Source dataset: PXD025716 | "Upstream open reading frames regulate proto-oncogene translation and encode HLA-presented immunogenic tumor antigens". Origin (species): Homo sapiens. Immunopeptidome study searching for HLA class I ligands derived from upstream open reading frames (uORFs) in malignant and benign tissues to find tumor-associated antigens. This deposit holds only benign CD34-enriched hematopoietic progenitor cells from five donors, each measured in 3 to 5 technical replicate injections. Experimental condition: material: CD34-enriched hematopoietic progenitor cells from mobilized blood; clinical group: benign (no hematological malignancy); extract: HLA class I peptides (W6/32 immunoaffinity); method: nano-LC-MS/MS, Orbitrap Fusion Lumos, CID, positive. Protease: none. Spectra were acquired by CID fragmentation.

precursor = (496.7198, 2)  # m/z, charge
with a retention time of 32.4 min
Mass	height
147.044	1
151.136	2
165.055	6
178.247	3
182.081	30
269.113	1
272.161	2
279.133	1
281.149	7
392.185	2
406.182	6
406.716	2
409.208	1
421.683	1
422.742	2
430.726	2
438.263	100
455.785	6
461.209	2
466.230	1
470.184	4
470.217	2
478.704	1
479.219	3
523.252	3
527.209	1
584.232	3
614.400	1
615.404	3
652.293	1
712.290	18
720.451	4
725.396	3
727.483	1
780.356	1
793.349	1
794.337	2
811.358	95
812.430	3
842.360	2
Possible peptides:
  DPQEGGQVY (confidence 99%)
PTMs: none
Molecular formula: C42H61N11O17
Precursor mass error: +0.4 ppm
Matched intensity: 51%
Backbone bonds with an ion: 7 of 8
Protein: Proteasome subunit beta type-6 (PSMB6, P28072)
Position in protein: 138-146
Organism: Homo sapiens
Neutral mass: 991.425 Da
Stretches of unproven order: D1-P2
Fragment matches: 811.358 -> b8; 182.081 -> y1; 712.290 -> b7; 281.149 -> y2; 470.184 -> b4; 523.252 -> y5; 584.232 -> b6; 794.337 -> b8-NH3; 392.185 -> y3-NH3; 793.349 -> b8-H2O; 780.356 -> y7; 409.208 -> y3; 466.230 -> y4; 527.209 -> b5; 652.293 -> y6